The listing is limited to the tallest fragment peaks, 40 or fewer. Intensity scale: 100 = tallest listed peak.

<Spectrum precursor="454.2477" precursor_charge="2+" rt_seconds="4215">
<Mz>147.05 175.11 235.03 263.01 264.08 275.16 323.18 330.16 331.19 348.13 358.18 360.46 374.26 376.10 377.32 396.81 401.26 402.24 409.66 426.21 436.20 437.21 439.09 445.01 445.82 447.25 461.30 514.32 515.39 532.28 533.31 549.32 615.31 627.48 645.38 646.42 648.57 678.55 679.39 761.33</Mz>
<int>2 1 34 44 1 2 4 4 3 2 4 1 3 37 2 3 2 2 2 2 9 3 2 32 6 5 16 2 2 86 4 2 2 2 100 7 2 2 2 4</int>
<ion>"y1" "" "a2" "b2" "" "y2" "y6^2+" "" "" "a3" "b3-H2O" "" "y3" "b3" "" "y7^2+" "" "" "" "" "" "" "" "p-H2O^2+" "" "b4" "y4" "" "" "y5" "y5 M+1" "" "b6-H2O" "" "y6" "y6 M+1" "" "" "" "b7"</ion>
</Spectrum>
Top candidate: DFIASVQK
Estimated probability: 99%
Elemental formula: C41H66N10O13
Bond coverage: 7 of 7
Observed mass: 906.481 Da

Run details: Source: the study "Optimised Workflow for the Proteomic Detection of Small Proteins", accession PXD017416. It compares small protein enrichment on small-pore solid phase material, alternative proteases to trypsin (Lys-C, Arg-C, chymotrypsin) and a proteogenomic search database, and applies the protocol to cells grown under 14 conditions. Sample details: organism: Bacillus subtilis; strain: 168 trp+; material: cells; extract: Arg-C digest; method: LTQ Orbitrap Elite, CID. Digestion protease: trypsin. Fragmentation mode: CID. Fragments were measured at unit resolution, so match them within 0.5 m/z.